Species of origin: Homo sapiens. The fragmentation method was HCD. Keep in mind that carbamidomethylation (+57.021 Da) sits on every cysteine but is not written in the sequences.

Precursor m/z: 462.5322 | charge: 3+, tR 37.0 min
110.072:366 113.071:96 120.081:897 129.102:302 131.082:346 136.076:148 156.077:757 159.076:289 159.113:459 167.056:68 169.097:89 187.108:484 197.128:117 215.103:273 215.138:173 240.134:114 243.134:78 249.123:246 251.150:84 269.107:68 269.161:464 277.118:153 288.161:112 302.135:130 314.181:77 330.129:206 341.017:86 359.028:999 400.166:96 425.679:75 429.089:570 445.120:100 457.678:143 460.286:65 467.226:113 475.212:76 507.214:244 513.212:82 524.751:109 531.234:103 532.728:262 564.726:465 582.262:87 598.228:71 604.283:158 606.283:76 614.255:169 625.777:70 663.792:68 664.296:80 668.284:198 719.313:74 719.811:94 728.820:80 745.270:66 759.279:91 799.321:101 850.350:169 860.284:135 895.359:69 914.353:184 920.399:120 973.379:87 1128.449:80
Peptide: ASVDVDMHM[Oxidation]DLH
Chance of being right: 0.98
Formula: C56H88N16O21S2
Explained intensity: 44%
Neutral mass: 1384.575 Da
Order not shown by the fragments: A1-S2, H8-D10
Identified fragments: y1 +H (156.077), y2 +L (269.161), y5 +HM[Oxidation]D (668.284), y6 +M (799.321), y6++ (400.166), y7 +D (914.353), y7++ (457.678), y8++ +V (507.214), y9 +D (1128.449), y9++ (564.726), y10++ +V (614.255), b2 +AS (159.076), y2-H2O (251.150), y4-CH4SO (467.226), y4-H2O (513.212), y5-CH4SO (604.283), y7-CH4SO (850.350), y7-CH4SO++ (425.679), y8-CH4SO++ (475.212), y9-CH4SO++ (532.728), y10-CH4SO++ (582.262), b3-H2O (240.134), a2 (131.082), internal-SVD (302.135), internal-DVD (330.129), imm H (110.072)